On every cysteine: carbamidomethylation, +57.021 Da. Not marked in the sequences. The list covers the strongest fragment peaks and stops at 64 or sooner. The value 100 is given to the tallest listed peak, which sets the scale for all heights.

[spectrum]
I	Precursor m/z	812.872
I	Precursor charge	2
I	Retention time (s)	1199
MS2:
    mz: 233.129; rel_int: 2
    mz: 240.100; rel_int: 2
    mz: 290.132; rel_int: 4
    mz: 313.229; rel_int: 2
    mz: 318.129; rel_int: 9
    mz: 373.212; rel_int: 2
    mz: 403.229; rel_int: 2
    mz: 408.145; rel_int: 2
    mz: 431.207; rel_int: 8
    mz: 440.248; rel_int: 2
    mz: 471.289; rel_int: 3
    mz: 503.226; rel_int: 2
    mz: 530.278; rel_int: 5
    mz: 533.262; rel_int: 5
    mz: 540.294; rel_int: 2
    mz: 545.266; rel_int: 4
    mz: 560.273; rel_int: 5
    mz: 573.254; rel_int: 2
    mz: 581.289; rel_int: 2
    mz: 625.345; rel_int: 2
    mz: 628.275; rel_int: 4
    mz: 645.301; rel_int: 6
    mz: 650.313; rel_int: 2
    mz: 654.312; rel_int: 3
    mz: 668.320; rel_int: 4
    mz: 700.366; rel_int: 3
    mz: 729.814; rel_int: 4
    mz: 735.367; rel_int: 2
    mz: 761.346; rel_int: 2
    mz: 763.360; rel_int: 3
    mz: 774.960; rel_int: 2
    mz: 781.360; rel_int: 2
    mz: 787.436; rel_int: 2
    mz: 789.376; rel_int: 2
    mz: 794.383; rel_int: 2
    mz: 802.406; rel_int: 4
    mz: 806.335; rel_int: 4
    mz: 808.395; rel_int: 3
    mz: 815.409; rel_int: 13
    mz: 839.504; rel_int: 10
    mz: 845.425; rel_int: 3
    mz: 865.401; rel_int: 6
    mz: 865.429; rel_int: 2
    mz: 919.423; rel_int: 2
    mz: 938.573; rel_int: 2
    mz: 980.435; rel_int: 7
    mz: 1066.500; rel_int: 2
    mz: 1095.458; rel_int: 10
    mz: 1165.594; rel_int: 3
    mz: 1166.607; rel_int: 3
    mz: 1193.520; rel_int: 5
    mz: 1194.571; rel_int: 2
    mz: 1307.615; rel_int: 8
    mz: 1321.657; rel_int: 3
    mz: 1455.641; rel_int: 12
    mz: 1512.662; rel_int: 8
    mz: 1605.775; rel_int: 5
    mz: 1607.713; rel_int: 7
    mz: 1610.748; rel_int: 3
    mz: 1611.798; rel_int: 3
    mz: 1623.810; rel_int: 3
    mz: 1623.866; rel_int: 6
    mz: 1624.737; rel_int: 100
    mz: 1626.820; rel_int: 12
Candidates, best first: {"WMLVDDGFQTQER": "very high"}
Chemical formula: C71H105N19O23S | Monoisotopic mass: 1623.7351 Da | Matched intensity: 49% | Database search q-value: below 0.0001 | Precursor neutral mass: 1623.729 Da | Stretches of unproven order: W1-M2, F8-Q9, Q11-R13
Peak identities:
- 1624.737: prec
- 1095.458: y9
- 318.129: b2
- 1307.615: y11
- 431.207: b3
- 980.435: y8
- 865.401: y7
- 645.301: b5
- 530.278: b4
- 533.262: y4
- 1193.520: b10
- 290.132: a2
- 808.395: y6
- 654.312: y11^2

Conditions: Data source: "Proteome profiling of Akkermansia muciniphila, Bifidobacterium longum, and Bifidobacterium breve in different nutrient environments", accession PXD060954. Sample from Akkermansia muciniphila ATCC BAA-835. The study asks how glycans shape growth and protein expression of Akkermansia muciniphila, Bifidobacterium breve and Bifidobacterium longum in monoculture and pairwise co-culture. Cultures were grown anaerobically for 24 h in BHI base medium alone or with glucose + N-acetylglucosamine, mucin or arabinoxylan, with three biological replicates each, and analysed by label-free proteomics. Sample details: strain: ATCC BAA-835; treatment: monoculture; medium: BHI base medium; material: cell pellet; time: 24 h. Enzyme: trypsin. Data were collected on timsTOF Pro.